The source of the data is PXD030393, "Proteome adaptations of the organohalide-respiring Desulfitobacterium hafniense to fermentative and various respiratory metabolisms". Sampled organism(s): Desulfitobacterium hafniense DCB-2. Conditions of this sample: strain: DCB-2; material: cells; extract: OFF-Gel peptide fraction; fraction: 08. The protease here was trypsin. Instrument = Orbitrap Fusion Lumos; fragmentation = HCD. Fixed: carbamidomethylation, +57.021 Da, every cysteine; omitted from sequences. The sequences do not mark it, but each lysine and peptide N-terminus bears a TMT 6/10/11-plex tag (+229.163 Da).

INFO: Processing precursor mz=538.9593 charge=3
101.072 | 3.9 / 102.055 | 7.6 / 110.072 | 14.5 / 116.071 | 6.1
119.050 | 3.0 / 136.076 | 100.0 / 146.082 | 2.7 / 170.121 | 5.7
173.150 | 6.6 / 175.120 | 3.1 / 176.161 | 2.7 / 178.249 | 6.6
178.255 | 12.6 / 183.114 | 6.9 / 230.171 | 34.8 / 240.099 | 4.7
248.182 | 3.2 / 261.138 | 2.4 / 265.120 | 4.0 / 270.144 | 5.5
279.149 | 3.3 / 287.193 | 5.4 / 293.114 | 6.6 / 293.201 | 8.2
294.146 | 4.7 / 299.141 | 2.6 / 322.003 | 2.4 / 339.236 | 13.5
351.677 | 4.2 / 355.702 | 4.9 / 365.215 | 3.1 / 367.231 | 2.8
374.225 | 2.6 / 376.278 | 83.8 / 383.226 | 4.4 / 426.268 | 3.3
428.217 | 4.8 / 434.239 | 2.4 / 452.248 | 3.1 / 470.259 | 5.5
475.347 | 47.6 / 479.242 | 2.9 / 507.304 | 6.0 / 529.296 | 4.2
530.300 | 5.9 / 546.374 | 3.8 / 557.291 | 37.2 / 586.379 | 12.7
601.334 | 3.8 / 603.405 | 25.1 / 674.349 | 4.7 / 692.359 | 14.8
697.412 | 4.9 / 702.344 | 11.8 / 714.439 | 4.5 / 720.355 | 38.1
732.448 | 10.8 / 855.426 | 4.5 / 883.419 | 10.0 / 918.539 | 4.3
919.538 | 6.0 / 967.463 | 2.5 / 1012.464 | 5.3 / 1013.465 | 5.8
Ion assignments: 136.08 [Y immonium] | 376.28 [y(1)] | 475.35 [y(2)] | 720.36 [b(4)] | 557.29 [b(3)] | 230.17 [intact tag] | 603.41 [y(3)] | 692.36 [a(4)] | 110.07 [H immonium] | 586.38 [y(3)-17] | 702.34 [b(4)-18] | 732.45 [y(4)] | 883.42 [b(5)] | 102.06 [E immonium] | 293.11 [internal YE] | 1013.47 [b(6) M+1] | 470.26 [b(2)] | 270.14 [b(3)-18^2] | 1012.46 [b(6)] | 714.44 [y(4)-18] | 855.43 [a(5)] | 383.23 [b(1)] | 529.30 [a(3)] | 351.68 [b(4)-18^2] | 265.12 [internal YE-28] | 101.07 [Q immonium] | 279.15 [b(3)^2] | 452.25 [b(2)-18]
Interpretation: H[+15.9949]SSYYEQVK - 75%
Neutral mass: 1613.856 Da